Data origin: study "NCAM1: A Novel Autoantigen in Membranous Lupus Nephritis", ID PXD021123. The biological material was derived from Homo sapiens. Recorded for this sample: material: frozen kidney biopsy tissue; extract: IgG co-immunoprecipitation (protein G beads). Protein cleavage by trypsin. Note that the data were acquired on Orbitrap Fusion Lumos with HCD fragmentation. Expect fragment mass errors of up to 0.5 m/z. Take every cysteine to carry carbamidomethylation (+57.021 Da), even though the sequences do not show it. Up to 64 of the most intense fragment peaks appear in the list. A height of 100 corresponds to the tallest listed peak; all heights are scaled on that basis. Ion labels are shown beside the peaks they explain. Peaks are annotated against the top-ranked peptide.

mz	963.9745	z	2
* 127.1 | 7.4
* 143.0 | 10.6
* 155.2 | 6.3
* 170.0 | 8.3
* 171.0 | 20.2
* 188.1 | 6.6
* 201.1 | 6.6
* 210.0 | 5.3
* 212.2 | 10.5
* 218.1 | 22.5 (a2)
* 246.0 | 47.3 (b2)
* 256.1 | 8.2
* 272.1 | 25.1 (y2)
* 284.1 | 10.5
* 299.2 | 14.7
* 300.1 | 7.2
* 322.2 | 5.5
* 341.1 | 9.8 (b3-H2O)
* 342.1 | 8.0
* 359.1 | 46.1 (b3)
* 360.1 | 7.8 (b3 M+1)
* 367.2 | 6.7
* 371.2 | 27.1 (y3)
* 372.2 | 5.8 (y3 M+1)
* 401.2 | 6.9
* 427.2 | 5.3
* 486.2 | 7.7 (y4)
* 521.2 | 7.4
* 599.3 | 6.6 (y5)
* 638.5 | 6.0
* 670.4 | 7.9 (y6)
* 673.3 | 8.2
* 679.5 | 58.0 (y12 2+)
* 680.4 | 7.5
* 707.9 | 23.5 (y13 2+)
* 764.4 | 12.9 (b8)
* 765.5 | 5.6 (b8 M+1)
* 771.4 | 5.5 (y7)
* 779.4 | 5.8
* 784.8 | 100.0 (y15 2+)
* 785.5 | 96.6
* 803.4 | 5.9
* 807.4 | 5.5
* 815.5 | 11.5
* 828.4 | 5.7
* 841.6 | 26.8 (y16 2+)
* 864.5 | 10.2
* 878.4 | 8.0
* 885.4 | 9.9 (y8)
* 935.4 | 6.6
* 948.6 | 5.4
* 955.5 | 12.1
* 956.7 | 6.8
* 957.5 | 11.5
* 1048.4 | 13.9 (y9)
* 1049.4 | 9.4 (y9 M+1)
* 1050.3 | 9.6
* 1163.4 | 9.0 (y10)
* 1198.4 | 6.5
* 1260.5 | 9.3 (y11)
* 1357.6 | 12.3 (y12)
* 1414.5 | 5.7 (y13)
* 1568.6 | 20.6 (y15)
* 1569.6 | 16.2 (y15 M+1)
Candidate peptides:
* NMLPGGPPDYNTALDVPR, probability 0.99
PTMs: none
Formula: C84H131N23O27S
Monoisotopic mass: 1925.9305 Da
Precursor error: +2.0 ppm
Explained intensity: 59%
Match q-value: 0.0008
Protein's organism: Homo sapiens
Neutral mass: 1925.934 Da
Order not fixed by the main ion series: N1-M2, P4-G5, P17-R18